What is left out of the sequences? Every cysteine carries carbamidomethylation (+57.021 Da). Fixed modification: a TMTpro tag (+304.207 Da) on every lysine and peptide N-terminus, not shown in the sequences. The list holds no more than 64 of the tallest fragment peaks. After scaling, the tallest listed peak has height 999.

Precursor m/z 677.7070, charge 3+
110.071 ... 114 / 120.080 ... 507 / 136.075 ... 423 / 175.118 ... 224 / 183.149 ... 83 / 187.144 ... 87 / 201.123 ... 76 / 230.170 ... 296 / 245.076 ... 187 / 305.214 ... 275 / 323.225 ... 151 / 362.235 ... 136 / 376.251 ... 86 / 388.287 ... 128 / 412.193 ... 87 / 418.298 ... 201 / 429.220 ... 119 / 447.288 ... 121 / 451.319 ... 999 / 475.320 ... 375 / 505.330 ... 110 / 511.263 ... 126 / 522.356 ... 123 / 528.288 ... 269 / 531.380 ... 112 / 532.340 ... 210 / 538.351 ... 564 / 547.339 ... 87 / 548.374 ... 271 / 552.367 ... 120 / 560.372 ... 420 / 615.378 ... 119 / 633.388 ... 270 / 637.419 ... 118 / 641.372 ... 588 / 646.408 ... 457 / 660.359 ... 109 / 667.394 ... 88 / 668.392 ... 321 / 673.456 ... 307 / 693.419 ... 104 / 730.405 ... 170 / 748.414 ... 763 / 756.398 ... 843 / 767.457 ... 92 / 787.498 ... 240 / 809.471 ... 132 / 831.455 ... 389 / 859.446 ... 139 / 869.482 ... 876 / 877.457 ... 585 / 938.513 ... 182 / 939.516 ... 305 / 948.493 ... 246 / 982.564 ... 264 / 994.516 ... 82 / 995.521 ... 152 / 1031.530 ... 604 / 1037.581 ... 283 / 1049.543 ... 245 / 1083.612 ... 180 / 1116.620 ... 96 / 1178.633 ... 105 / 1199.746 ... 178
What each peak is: 110.071 is imm. H, 175.118 is y1, 201.123 is internal VT, 245.076 is internal DE, 305.214 is whole tag, 362.235 is b1, 412.193 is y3-NH3, 429.220 is y3, 475.320 is b2, 511.263 is y4-NH3, 528.288 is y4, 532.340 is b3, 615.378 is b4-H2O, 633.388 is b4, 641.372 is y5, 730.405 is b5-H2O, 748.414 is b5, 756.398 is y6, 859.446 is b6-H2O, 869.482 is y7, 877.457 is b6, 948.493 is b7, 982.564 is y8, 1031.530 is b8-H2O, 1049.543 is b8, 1083.612 is y9
Sequences that fit: {"GIGTDEATIIDIVTH(+15.99)R": 0.75}
Precursor neutral mass: 2030.099 Da

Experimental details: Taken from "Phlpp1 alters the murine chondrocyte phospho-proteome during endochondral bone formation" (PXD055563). Organism: Mus musculus. Sample details: material: chondrocytes; extract: total protein (unenriched); fraction: 01. Peptides were generated by digestion with trypsin. The mass spectrometer used for acquisition was Orbitrap Fusion Lumos.